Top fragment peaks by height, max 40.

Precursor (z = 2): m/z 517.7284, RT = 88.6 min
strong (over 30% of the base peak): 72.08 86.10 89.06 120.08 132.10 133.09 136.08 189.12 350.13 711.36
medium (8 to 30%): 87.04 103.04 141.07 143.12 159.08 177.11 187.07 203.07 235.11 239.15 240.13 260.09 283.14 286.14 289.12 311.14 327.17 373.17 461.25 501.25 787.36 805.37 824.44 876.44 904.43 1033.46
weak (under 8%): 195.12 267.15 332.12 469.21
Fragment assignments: y1 = 132.10 | y2 = 189.12 | b2 = 187.07 | b3 = 350.13 | y3-H2O = 286.14 | y4-H2O = 373.17 | b3-H2O = 332.12 | a2 = 159.08 | SD internal = 203.07 | FS internal = 235.11 | SDG internal = 260.09 | YF-CO internal = 283.14 | YF internal = 311.14 | imm(L/I) = 86.10 | imm(F) = 120.08 | imm(Y) = 136.08
Putative peptide: GEYFFSDGI (high)
Modified residues: none | Formula: C49H63N9O16 | Matched intensity: 50% | Bond coverage: 4 of 8 | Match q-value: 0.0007 | From protein: Inosine-5'-monophosphate dehydrogenase 2 (IMPDH2, P12268) | Position in protein: 398-406 | Precursor neutral mass: 1033.442 Da | Residues whose order the peaks leave open: G1-E2, F4-D7

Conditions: The sample was sourced from Homo sapiens. Recorded for this sample: extract: MHC class I immunoprecipitated peptides. Digestion: none; peptides measured without protease treatment. Instrument: orbitrap.